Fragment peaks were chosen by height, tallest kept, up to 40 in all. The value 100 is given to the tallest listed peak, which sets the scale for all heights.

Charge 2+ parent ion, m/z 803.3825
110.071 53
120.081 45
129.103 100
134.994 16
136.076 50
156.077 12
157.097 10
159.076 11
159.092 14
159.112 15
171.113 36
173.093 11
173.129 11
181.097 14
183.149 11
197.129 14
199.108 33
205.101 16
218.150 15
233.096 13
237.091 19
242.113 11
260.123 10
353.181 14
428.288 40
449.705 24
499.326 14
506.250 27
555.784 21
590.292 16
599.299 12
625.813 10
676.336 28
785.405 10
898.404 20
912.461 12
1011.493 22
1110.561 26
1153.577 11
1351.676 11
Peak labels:
H immonium: 110.071
Y immonium: 136.076
internal SA: 159.076
a2: 171.113
internal AT: 173.093
b2-H2O: 181.097
b2: 199.108
internal TM-CO: 205.101
internal TM: 233.096
y2: 237.091
internal SAT-H2O: 242.113
internal SAT: 260.123
b8^2: 449.705
b9^2: 506.250
b10^2: 555.784
b11-H2O^2: 590.292
b11^2: 599.299
b12-H2O^2: 625.813
b13-H2O^2: 676.336
b8: 898.404
b9: 1011.493
b10: 1110.561
b13-H2O: 1351.676
Peptide: PTYGDLNHLVSATMS [highly likely, 90%]
Modified residues: none
Chemical formula: C69H108N18O24S
Intensity explained: 57%
Bonds covered: 6 of 14
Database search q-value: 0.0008
Precursor neutral mass: 1604.750 Da

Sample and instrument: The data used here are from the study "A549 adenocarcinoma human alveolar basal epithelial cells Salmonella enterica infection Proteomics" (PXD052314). Species listed for the study: Escherichia coli and Homo sapiens. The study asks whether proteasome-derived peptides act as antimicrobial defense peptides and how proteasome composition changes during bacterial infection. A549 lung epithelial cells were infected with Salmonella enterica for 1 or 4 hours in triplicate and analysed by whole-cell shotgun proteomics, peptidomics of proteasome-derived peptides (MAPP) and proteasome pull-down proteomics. Peptides analyzed as is, no protease digest. Instrument: Orbitrap Exploris 480 (fragmentation by HCD).